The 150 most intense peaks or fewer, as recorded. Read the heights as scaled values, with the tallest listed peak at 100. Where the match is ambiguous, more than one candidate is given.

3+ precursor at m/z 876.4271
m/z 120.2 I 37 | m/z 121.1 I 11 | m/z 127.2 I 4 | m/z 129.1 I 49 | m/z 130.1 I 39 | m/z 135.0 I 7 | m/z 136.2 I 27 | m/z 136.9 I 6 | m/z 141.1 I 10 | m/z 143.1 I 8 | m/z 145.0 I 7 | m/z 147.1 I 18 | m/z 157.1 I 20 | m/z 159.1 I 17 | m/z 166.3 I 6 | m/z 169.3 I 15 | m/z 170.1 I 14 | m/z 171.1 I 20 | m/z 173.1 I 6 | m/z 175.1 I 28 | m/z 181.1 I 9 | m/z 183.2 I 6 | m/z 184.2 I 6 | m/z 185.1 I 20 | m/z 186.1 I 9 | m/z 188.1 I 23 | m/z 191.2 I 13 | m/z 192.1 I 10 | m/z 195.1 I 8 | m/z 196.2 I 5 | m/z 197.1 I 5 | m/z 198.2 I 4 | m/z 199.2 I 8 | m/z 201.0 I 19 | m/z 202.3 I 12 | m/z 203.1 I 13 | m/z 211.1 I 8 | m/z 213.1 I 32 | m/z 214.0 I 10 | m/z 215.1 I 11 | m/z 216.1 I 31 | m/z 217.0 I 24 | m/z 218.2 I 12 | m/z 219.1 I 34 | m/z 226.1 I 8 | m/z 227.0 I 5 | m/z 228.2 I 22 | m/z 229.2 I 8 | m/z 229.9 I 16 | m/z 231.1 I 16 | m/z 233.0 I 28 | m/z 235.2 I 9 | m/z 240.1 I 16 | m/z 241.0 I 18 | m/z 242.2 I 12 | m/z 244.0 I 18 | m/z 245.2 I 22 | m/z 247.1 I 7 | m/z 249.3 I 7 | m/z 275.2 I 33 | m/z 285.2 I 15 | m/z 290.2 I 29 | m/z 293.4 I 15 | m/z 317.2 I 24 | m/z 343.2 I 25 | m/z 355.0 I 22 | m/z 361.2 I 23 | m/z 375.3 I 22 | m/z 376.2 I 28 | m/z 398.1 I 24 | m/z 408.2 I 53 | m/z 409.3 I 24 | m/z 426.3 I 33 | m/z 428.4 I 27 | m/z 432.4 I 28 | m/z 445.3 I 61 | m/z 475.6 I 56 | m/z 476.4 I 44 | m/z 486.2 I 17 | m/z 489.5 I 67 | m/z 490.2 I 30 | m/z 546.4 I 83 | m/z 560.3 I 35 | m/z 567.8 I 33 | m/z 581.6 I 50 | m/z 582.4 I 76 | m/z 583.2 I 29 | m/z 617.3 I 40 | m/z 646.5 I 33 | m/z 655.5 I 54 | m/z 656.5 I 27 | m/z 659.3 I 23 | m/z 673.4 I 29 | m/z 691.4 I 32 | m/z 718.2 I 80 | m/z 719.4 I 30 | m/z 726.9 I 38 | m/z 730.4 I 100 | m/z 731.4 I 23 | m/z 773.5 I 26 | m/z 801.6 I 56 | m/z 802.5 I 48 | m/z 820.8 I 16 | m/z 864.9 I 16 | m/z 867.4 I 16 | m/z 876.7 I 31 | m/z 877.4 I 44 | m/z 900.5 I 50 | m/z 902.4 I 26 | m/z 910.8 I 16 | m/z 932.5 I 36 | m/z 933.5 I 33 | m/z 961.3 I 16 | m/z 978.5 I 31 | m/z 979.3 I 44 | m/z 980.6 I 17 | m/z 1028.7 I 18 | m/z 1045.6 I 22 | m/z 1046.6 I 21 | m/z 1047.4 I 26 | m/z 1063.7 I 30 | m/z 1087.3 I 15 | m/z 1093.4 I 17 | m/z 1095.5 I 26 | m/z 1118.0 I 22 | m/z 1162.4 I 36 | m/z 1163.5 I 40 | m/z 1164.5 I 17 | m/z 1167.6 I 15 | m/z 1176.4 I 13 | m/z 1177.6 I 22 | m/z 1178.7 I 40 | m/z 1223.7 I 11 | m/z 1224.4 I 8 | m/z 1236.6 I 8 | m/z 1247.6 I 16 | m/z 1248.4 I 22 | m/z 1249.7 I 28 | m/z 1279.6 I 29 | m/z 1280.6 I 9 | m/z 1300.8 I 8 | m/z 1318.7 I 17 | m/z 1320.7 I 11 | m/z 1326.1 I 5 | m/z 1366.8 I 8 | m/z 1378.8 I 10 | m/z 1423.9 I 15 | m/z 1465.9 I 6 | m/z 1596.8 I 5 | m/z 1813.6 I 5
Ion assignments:
| m/z | ion |
|---|---|
| 120.2 | immonium F |
| 129.1 | y1-H2O+ |
| 136.2 | immonium Y |
| 147.1 | y1+ |
| 275.2 | y2+ |
| 445.3 | y4+ |
| 489.5 | y14+++ |
| 560.3 | y5+ |
| 646.5 | b12-H2O++ |
| 655.5 | b12++ |
| 673.4 | y6+ |
| 718.2 | b7+ |
| 719.4 | b7+ M+1 |
| 730.4 | y7+ |
| 731.4 | y7+ M+1 |
| 801.6 | y8+ |
| 932.5 | y9+ |
| 961.3 | b9-NH3+ |
| 1045.6 | y10+ |
| 1162.4 | b11+ |
| 1247.6 | y12+ |
| 1318.7 | y13+ |
| 1465.9 | y14+ |
What it could be:
  C(cam)PDSSGNPYLAFAAMLMAGIDGIKK	0.99
Matched intensity: 25%
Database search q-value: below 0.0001
Species: Mycolicibacterium smegmatis
Observed mass: 2626.259 Da
Order not fixed by the main ion series: C1-N7, P8-A11, A14-M15, G22-I23

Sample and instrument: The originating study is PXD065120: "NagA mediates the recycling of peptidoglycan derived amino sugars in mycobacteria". The sample is from Mycolicibacterium smegmatis. Sample details: material: whole cells; medium: Middlebrook 7H9; time: mid-exponential phase (OD600 0.8); genotype: nagA deletion mutant. Peptides were produced with trypsin as the protease. Run on Orbitrap Fusion. Fragment tolerance: 0.5 m/z.